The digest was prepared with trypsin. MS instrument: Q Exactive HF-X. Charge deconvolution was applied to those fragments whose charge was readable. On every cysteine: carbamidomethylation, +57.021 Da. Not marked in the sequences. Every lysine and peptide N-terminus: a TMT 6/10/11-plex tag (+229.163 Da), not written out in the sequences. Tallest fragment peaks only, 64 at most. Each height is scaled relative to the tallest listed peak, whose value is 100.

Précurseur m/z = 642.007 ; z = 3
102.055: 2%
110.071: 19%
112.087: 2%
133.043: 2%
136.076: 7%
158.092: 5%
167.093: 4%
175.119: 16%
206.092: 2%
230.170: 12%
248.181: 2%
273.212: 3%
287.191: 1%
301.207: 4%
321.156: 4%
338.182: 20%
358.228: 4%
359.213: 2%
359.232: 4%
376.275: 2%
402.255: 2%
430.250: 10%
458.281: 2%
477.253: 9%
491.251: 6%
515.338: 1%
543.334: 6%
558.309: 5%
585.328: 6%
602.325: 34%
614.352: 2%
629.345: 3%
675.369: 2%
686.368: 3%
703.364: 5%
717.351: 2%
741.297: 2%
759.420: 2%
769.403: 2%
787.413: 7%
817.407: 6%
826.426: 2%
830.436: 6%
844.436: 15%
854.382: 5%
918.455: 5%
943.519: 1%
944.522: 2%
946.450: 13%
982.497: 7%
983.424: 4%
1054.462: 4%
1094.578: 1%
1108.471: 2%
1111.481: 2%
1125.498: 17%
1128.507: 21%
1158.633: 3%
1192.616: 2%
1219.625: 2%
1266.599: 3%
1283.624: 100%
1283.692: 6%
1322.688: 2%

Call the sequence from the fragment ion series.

The precursor at m/z 642.007 with charge 3+ has a neutral mass of 1922.999 Da.

y ladder, read from the C-terminal end, beginning with water plus a proton (19.018):
y1 175.119: +156.101 = R
y? 602.325: +427.206 = an unresolved gap
y? 717.351: +115.026 = D
y? 830.436: +113.085 = L/I
y? 943.519: +113.083 = L/I
Gap from the last y ion to MH+: 980.49 = an unresolved gap

b series read N-terminus first; origin at a proton (1.007):
b1 359.213: +358.206 = E with the terminal +229.16
b2 430.250: +71.037 = A
b3 558.309: +128.059 = Q
b4 629.345: +71.036 = A
b5 686.368: +57.023 = G
b6 787.413: +101.045 = T
b7 844.436: +57.023 = G
b9 1094.578: +250.142 = perhaps H + L/I (order unknown)
b11 1322.688: +228.110 = perhaps D + L/I, or E + V, or M + P (order unknown)

From b 844.436, y 943.519 and the neutral mass: 137.06 = H

Putting the steps together: EAQAGTGHLLD(427.206 Da)R. This is not a full sequence. Each L may be isoleucine.

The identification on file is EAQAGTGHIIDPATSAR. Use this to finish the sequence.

427.206 = PATSA (calculated 427.207)
Total: 1923.001 Da calculated, 1922.999 Da from the precursor.

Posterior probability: 0.99
Peak annotations: 175.119 (y1), 602.325 (y6), 717.351 (y7), 830.436 (y8), 943.519 (y9), 359.213 (b1), 430.250 (b2), 558.309 (b3), 629.345 (b4), 686.368 (b5), 787.413 (b6), 844.436 (b7), 491.251 (b8 2+), 1094.578 (b9), 1322.688 (b11), 158.092 (y1-NH3), 769.403 (b6-H2O), 826.426 (b7-H2O), 402.255 (a2), 759.420 (a6), 102.055 (imm(E)), 110.071 (imm(H)), 112.087 (imm(R-NH3)), 230.170 (intact tag)